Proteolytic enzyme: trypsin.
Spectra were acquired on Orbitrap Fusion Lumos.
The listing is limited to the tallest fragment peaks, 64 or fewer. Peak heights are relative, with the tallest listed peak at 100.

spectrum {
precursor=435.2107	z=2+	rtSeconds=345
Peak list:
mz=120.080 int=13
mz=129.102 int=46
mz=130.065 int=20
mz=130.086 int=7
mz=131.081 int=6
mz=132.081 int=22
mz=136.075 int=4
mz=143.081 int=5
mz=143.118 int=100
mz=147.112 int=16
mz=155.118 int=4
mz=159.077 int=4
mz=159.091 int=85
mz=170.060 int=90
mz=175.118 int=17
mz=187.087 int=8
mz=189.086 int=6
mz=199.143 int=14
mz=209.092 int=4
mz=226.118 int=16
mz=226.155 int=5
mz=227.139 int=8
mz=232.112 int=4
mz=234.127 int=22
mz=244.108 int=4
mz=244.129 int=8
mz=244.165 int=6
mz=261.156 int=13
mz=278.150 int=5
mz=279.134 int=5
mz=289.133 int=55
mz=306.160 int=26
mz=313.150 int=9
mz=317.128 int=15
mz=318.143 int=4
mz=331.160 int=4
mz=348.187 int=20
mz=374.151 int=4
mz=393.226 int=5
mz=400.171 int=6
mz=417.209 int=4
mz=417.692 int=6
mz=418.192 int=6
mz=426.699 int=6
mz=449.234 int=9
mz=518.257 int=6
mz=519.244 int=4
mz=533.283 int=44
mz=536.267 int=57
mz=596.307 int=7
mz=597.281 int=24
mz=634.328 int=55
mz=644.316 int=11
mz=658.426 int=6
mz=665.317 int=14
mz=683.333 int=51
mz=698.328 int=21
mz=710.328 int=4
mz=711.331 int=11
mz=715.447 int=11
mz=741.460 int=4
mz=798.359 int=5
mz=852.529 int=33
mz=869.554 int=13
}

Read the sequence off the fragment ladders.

A precursor at m/z 435.2107 with charge 2+ means a neutral mass of 868.407 Da.

y series, read from the C-terminus, starting from water plus a proton (19.018):
y1 147.112: +128.094 = K
y2 261.156: +114.044 = N
y3 348.187: +87.031 = S
y5 536.267: +188.080 = a gap, perhaps G + M, or S + T
y6 683.333: +147.066 = F
Going from the last y ion to the whole peptide (MH+): 186.08 = W

What the steps support is WF<gap 188.080>SNK; they leave the rest open.

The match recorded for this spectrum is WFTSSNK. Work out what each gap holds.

Gap 188.080 -> TS (188.080)
Total: 868.408 Da calculated, 868.407 Da from the precursor.

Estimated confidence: 0.99
Peak annotations: 120.080 is F immonium, 129.102 is y1-H2O, 130.086 is y1-NH3, 147.112 is y1, 159.091 is W immonium, 244.129 is y2-NH3, 261.156 is y2, 306.160 is a2, 331.160 is y3-NH3, 348.187 is y3, 417.209 is y4-H2O, 418.192 is y4-NH3, 426.699 is prec-NH3++, 518.257 is y5-H2O, 519.244 is y5-NH3, 536.267 is y5, 683.333 is y6